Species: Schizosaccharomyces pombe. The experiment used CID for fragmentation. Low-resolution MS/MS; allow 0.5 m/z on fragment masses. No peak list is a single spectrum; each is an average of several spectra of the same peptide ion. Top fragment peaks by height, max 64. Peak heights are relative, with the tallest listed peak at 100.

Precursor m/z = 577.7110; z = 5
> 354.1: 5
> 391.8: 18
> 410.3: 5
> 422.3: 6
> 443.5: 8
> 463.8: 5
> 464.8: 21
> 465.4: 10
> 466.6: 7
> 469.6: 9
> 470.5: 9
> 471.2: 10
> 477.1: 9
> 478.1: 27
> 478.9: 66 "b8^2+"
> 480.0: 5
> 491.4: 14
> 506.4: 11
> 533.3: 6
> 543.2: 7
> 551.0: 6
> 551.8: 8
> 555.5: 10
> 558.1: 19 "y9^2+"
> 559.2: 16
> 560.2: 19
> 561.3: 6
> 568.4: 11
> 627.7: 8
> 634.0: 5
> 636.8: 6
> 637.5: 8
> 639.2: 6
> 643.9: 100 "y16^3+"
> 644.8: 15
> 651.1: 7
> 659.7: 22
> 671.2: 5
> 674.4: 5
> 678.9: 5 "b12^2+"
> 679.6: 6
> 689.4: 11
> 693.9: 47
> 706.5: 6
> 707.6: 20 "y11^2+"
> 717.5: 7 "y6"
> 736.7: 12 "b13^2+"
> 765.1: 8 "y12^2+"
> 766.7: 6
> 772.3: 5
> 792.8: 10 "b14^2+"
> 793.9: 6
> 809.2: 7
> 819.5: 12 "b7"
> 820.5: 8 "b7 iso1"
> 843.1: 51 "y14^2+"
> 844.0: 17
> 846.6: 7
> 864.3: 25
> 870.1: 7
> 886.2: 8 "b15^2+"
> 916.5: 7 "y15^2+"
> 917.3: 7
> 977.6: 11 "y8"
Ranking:
* IHRPSIDHPFGVDLWHLFEQLSIK	0.99
Modifications: none | Calculated monoisotopic mass: 2883.5184 Da | Share of listed intensity explained: 40% | Backbone bonds with an ion: 10 of 23 | From protein: Putative fatty acid elongase 1 (SPAC1B2.03c, Q9UTF7) | Residues: 11-34 | Organism: Schizosaccharomyces pombe | Stretches of unproven order: I1-D7, G11-V12, L17-F18, E19-K24